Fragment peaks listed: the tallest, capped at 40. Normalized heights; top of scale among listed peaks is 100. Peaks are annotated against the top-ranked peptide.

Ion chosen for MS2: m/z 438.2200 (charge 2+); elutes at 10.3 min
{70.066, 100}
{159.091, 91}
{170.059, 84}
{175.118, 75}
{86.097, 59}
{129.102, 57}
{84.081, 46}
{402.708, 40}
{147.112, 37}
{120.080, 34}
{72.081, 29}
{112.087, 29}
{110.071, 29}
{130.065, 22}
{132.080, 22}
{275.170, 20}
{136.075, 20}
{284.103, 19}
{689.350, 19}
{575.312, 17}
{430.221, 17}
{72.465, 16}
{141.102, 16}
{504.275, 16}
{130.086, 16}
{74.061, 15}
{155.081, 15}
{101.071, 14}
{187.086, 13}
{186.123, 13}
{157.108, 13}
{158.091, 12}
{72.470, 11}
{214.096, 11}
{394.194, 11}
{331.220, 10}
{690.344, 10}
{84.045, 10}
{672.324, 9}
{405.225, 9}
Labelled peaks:
m/z 147.112: y1 +K
m/z 275.170: y3 +GA
m/z 504.275: y5 +TQ
m/z 575.312: y6 +A
m/z 689.350: y7 +N
m/z 129.102: y1-H2O
m/z 130.086: y1-NH3
m/z 672.324: y7-NH3
m/z 284.103: b2-NH3
m/z 74.061: imm. T
m/z 84.045: imm. Q-NH3
m/z 84.081: imm. K-NH3
m/z 101.071: imm. Q
m/z 159.091: imm. W
Interpretation: WNATQGAK
Match probability: 0.99
Modifications: none | Chemical formula: C38H58N12O12 | Cleavages seen: 5 of 7 | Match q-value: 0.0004 | Source protein: NAD-dependent epimerase/dehydratase (NITMOv2_3409, A0A0K2GFS2) | Protein positions: 290-297 | Organism: Nitrospira moscoviensis | Measured neutral mass: 874.425 Da | Residues the ladder does not order: T4-Q5, G6-A7

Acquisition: Organism of origin: Nitrospira moscoviensis. The sample: run type: fraction series; strain: M-1; genome: NZ_CP011801.1; material: cells; medium: NOB mineral salts medium with nitrite; setting: membrane bioreactor, steady state; extract: soluble protein fraction, high pH reversed-phase fractionated; fraction: high pH fraction 3. Proteolytic enzyme: trypsin. Data acquired on Q Exactive.